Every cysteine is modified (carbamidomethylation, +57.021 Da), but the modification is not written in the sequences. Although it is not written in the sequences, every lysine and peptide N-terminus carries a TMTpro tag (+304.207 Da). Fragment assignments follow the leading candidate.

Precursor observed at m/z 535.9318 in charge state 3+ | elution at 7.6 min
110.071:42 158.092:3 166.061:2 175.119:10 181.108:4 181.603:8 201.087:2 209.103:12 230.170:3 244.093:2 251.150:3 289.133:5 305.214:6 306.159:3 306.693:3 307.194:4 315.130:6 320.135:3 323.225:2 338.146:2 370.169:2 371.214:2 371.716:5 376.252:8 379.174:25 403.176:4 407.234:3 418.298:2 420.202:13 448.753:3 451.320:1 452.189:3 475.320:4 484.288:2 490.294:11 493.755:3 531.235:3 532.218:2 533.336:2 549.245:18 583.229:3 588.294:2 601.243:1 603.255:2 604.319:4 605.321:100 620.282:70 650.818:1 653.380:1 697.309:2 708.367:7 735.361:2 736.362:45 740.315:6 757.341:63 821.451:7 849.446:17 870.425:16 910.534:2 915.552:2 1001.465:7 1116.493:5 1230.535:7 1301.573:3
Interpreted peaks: {"Imm-H": 110.07, "y1-NH3": 158.09, "y1": 175.12, "int(HA-CO)": 181.11, "int(AE)": 201.09, "int(HA)": 209.10, "int(EN)": 244.09, "int(IH)": 251.15, "y2-NH3": 289.13, "whole tag": 305.21, "y2": 306.16, "int(AEN)": 315.13, "int(HAE-H2O)": 320.14, "int(HAE)": 338.15, "y6-H2O 2+": 370.17, "b1": 376.25, "y6 2+": 379.17, "y3-NH3": 403.18, "y3": 420.20, "int(HAEN)": 452.19, "b2": 490.29, "b6 2+": 493.76, "y4-H2O": 531.24, "y4-NH3": 532.22, "y4": 549.25, "b3-NH3": 588.29, "y5-NH3": 603.26, "b3": 605.32, "y5": 620.28, "b9 2+": 650.82, "a4": 708.37, "b4": 736.36, "y6-NH3": 740.32, "y6": 757.34, "a5": 821.45, "b5": 849.45, "y7": 870.43, "y8": 1001.47, "y9": 1116.49, "y10": 1230.54}
Proposed sequence: ANDMIHAENMR - very strong
Modified residues: only the fixed ones
Elemental formula: C59[13C]7H109N19[15N]2O21S2
Monoisotopic mass: 1604.7724 Da
Mass error: +0.7 ppm
Matched intensity: 89%
Cleavages seen: 10 of 10
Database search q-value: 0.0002
Protein: Moesin (Msn, P26041)
Protein positions: 540-550

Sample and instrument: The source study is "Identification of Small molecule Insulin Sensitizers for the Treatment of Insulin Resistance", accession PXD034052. Sample source (organism): Mus musculus. Conditions of this sample: multiplex: pooled TMTpro-16plex channels of mixed experimental conditions. Protein digestion was performed with trypsin. The instrument was Orbitrap Eclipse, and the fragmentation method was HCD.